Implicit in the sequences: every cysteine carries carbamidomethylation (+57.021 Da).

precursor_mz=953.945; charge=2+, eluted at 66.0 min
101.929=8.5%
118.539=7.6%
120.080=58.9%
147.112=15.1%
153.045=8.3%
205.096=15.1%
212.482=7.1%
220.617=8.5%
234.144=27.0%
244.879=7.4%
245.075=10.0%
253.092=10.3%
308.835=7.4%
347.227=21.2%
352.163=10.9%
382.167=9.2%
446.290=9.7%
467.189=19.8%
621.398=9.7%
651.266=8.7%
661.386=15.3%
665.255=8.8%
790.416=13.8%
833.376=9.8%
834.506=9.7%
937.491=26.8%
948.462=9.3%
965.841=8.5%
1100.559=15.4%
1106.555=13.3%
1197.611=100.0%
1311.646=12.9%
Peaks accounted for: imm. F 120.08; y(1) 147.11; b(2) 205.10; y(2) 234.14; int(DE) 245.08; y(3) 347.23; b(3) 352.16; y(4) 446.29; b(4) 467.19; y(6) 661.39; y(7) 790.42; y(8) 937.49; y(9) 1100.56; y(10) 1197.61; y(11) 1311.65
Interpretation: FGFDENPYFENTVISK (prob. 99%)
Molecular formula: C89H123N19O28
Calculated monoisotopic mass: 1905.8785 Da
Matched intensity: 71%
From protein: Protein SET-like (LOC116305525, A0A6P8IW64)
Observed mass: 1905.875 Da

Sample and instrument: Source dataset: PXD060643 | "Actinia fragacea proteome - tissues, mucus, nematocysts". The sample comes from Actinia fragacea. Experimental condition: extract: SDT buffer protein extract, trypsin digest. Protease for the digest: trypsin. The mass spectrometer was Q Exactive HF.